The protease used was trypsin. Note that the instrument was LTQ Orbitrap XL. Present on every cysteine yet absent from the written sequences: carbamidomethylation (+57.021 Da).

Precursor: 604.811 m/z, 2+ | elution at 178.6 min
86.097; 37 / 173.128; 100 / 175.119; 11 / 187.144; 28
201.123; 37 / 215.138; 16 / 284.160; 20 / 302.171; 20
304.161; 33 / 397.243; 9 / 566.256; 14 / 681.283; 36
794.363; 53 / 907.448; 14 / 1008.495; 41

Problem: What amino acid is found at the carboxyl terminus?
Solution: Residue: arginine (R).

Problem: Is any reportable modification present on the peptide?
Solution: Negative.

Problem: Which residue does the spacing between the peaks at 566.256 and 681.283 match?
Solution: The spacing comes out at 115.027. That corresponds to aspartate (D), residue mass 115.027.

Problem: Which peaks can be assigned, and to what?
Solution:
* 175.119 = y1 +R
* 304.161 = y2 +E
* 566.256 = y4 +FD
* 681.283 = y5 +D
* 794.363 = y6 +L
* 907.448 = y7 +L
* 1008.495 = y8 +T
* 201.123 = b2 +SI
* 302.171 = b3 +T
* 284.160 = b3-H2O
* 397.243 = b4-H2O
* 173.128 = a2
* 187.144 = int. IT-CO
* 215.138 = int. IT
* 86.097 = immonium L/I

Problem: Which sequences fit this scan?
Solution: SITLLDFDER [99%]

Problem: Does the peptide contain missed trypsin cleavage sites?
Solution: No missed cleavages.

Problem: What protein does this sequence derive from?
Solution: N(4)-bis(aminopropyl)spermidine synthase C-terminal domain-containing protein (PP_5395, Q88BY9), residues 82 to 91.

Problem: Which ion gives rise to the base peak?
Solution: The signal at m/z 173.128 is annotated a2: the first 2 residues (SI), charge 1+, minus CO.